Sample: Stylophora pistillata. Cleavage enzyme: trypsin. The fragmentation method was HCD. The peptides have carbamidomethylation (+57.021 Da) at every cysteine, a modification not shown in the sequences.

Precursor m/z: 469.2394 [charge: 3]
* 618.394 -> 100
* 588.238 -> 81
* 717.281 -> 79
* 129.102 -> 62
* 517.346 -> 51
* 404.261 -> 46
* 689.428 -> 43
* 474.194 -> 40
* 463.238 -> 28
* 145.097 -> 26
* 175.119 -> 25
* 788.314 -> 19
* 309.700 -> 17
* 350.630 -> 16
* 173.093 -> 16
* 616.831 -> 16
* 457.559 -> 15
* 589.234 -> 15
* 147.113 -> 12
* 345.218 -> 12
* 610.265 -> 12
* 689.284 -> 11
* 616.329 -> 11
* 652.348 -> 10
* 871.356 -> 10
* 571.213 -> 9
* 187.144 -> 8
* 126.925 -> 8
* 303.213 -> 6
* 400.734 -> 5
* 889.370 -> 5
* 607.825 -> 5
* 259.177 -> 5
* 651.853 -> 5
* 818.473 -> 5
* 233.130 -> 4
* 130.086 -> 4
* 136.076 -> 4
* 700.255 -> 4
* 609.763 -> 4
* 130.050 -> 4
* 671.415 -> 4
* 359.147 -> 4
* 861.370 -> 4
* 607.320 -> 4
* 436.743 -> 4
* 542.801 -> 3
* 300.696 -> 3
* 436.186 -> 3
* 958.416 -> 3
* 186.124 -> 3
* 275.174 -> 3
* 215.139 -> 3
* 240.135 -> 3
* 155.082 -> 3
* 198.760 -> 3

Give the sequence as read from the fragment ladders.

The precursor, m/z 469.2394 with charge state 3+, has neutral mass 1404.696 Da.

Reading the y ions from the C-terminus, with water plus a proton (19.018) as the start:
y1 175.119: +156.101 = R
y2 303.213: +128.094 = K
y3 404.261: +101.048 = T
y4 517.346: +113.085 = L/I
y5 618.394: +101.048 = T
y6 689.428: +71.034 = A
y7 818.473: +129.045 = E
Subtract the last y ion from the whole peptide (MH+): 587.23 = an unassigned stretch

b series, read from the N-terminus, starting from a proton (1.007):
b ion 474.194: +473.187 = an unassigned stretch
b ion 588.238: +114.044 = N
b ion 717.281: +129.043 = E
b ion 788.314: +71.033 = A
b ion 889.370: +101.056 = T

Putting the steps together: [473.187]NEATLTKR. This is not a full sequence. I and L are not distinguished.

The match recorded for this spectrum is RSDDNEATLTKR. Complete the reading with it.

RSDD accounts for the 473.187 gap (calc. 473.187).
The whole peptide comes to 1404.696 Da, against 1404.696 measured.

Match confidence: firm
Fragment matches: AT-CO internal 145.10, AT-H2O internal 155.08, AT internal 173.09, y(1) 175.12, TL-CO internal 187.14, TL internal 215.14, y(4)^2 259.18, y(5)-H2O^2 300.70, y(2) 303.21, y(5)^2 309.70, y(6)^2 345.22, b(6)-NH3^2 350.63, b(6)^2 359.15, y(7)-H2O^2 400.73, y(3) 404.26, precursor-H2O^3 463.24, b(4) 474.19, y(4) 517.35, b(5)-NH3 571.21, b(5) 588.24, y(5) 618.39, y(6)-H2O 671.42, a(6) 689.28, y(6) 689.43, b(6)-NH3 700.26, b(6) 717.28, b(7) 788.31, y(7) 818.47, a(8) 861.37, b(8)-H2O 871.36, b(8) 889.37